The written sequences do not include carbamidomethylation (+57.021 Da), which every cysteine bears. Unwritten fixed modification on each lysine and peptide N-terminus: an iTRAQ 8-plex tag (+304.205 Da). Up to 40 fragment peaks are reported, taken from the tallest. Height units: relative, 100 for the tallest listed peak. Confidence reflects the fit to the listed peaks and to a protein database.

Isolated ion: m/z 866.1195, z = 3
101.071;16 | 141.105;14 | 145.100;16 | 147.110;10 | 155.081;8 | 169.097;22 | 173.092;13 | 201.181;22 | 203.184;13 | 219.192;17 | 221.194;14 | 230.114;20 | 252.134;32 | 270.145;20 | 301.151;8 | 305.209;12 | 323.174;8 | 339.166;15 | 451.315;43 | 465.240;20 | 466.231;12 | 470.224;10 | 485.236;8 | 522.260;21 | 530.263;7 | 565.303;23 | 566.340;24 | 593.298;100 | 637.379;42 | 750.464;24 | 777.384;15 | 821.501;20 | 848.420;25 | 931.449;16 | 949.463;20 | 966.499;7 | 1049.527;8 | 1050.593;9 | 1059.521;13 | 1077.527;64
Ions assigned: 101.071 (Imm-Q), 155.081 (internal-AT-H2O), 169.097 (internal-AP), 173.092 (internal-AT), 230.114 (internal-TQ), 252.134 (internal-PAT-H2O), 270.145 (internal-PAT), 301.151 (internal-ATQ), 305.209 (intact tag), 451.315 (y1), 465.240 (b1), 470.224 (internal-PATAE), 485.236 (internal-PSATQ), 522.260 (b2), 565.303 (a3), 566.340 (y2), 593.298 (b3), 637.379 (y3), 750.464 (y4), 777.384 (b5), 821.501 (y5), 848.420 (b6), 931.449 (b7-H2O), 949.463 (b7), 1049.527 (a8), 1050.593 (y7), 1059.521 (b8-H2O), 1077.527 (b8)
Leading candidate: CGAPSATQPATAETQAIADK
Estimated probability: 99%
Bonds covered: 13 of 19
Measured neutral mass: 2595.337 Da

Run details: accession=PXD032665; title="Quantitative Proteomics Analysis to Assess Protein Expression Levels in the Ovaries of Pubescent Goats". Organism: Capra hircus. Conditions of this sample: strain: Anhui white goat; material: ovary; itraq mix: prepubertal and pubertal ovaries. Digestion was done with trypsin. Run on Q Exactive HF.